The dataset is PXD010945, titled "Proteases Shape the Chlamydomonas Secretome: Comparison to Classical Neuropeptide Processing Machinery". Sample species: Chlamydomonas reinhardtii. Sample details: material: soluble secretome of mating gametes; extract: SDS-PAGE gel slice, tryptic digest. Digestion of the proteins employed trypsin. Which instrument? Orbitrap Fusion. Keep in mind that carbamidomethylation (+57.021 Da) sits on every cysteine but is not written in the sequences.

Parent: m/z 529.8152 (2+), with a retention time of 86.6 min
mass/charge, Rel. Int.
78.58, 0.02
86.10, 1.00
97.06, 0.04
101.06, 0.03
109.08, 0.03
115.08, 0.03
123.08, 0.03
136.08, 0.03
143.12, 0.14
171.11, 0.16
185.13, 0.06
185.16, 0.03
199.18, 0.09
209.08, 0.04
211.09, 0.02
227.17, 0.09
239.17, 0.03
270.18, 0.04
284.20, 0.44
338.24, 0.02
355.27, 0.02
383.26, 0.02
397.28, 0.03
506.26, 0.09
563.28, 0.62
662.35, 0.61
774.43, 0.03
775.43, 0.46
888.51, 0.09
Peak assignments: 563.28 y5; 775.43 y7; 888.51 y8; 171.11 b2; 284.20 b3; 383.26 b4; 143.12 a2; 355.27 a4; 185.13 int. AL; 397.28 int. ALVI; 86.10 imm(L/I)
Proposed peptides: {"VALVISATER": "fairly confident, 90%"}
Modifications: none; Molecular formula: C46H83N13O15; Theoretical neutral mass: 1057.6132 Da; Explained intensity: 70%; Bonds covered: 4 of 9; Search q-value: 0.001; From protein: ACT domain-containing protein (CHLRE_02g115350v5, A0A2K3E3D6); Position in protein: 158-167; Organism: Chlamydomonas reinhardtii; Measured neutral mass: 1057.616 Da; Residues whose order the peaks leave open: V1-A2, S6-R10